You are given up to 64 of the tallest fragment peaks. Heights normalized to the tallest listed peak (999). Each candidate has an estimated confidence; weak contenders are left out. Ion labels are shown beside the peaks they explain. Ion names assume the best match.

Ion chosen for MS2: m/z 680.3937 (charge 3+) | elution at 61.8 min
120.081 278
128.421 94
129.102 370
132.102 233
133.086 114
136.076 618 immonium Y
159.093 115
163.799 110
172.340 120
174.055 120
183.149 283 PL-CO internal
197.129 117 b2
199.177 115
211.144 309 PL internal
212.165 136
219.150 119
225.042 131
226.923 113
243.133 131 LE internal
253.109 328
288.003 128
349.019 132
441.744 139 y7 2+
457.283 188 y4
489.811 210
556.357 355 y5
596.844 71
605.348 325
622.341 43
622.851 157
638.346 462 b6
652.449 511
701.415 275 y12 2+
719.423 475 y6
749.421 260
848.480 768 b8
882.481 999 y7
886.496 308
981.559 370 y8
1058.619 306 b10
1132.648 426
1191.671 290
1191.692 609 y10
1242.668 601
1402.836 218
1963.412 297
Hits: {"VPQALEPLPIVYYVGRKP": "fairly confident"}
Modified residues: none
Chemical formula: C98H155N23O24
Calculated mass: 2038.1615 Da
Precursor mass error: -1.1 ppm
Cleavages seen: 8 of 17
Protein match: Transforming growth factor beta-1 proprotein (TGFB1, P01137)
Residues: 357-374

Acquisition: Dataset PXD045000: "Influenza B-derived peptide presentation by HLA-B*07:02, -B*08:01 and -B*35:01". Sample: Homo sapiens. The spectra come from peptides that were not subjected to protease digestion. Instrument used: Q Exactive.